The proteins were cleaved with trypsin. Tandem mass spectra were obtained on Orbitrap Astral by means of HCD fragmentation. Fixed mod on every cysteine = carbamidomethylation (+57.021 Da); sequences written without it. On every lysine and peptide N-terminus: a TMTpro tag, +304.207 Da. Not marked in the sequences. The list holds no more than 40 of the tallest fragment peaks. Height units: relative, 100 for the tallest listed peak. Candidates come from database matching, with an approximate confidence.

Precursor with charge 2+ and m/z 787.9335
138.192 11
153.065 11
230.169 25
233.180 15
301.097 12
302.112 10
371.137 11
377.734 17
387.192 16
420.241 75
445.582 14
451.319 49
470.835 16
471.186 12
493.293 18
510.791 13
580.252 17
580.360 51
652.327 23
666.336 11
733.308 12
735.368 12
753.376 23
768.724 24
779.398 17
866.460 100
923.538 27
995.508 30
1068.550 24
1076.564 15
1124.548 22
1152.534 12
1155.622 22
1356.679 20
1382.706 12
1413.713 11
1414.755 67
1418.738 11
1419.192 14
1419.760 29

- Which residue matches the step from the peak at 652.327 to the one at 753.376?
  Gap of 101.049 observed, consistent with residue mass 101.048 for threonine (T).

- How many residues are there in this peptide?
  It has 8 residues.

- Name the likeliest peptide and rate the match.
  DTMTLEEK
Confidence: 0.99

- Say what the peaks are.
  866.460: b5, 420.241: b1, 580.360: y2, 451.319: y1, 995.508: b6, 923.538: y5, 652.327: b3, 753.376: b4, 1124.548: b7, 1155.622: y7, 493.293: a2, 735.368: b4-18

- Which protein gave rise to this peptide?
  Neuronal-specific septin-3 (SEPTIN3, Q9UH03), residues 210 to 217.

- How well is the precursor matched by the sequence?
  Error in ppm: +0.4 (calculated m/z 787.9332).